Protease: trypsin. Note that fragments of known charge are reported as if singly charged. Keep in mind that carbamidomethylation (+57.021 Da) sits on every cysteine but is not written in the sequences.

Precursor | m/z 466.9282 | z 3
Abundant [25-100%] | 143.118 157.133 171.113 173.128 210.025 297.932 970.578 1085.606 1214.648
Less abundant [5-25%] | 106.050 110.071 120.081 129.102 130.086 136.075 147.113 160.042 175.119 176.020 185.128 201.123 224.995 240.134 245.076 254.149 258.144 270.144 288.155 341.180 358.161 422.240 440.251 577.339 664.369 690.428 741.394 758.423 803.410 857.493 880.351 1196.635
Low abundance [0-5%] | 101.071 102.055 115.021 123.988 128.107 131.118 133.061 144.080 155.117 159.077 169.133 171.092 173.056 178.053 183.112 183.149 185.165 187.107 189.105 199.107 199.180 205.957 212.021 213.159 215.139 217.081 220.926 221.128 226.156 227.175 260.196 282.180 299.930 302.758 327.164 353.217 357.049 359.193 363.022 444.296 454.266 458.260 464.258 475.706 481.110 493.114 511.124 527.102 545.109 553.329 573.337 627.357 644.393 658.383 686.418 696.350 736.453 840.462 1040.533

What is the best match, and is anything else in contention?
  ALEDIVNAEIRR [99%]

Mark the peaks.
y1 at 175.119, y6 at 758.423, y7 at 857.493, y8 at 970.578, y9 at 1085.606, y10 at 1214.648, y11++ at 664.369, b2 at 185.128, y5-NH3 at 627.357, y6-NH3 at 741.394, y7-NH3 at 840.462, y10-H2O at 1196.635, a2 at 157.133, int. LED at 358.161, E immonium at 102.055

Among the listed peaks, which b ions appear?
b2.

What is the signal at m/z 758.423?
m/z 758.423 is assigned as y6, that is, the last 6 residues (NAEIRR), charge 1+.